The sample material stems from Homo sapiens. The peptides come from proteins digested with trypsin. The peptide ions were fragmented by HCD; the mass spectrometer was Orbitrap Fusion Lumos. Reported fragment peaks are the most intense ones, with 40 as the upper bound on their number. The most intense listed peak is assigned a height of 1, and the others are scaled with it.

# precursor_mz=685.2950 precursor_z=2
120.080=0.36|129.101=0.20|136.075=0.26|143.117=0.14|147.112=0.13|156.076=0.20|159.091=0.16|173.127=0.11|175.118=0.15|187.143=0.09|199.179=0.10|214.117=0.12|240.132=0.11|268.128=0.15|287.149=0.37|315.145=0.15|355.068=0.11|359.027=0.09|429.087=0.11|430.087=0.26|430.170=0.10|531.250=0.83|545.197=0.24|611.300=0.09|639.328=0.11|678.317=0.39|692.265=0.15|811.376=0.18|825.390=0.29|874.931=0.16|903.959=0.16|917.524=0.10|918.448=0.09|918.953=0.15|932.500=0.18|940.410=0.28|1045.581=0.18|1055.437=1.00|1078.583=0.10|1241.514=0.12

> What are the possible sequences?
1) (cam)-AWDDFFPGSDR (85%)

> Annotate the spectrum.
120.080 (immonium F) | 159.091 (immonium W) | 175.118 (y1) | 287.149 (a2) | 315.145 (b2) | 430.170 (b3) | 531.250 (y5) | 545.197 (b4) | 678.317 (y6) | 692.265 (b5) | 825.390 (y7) | 940.410 (y8) | 1055.437 (y9) | 1241.514 (y10)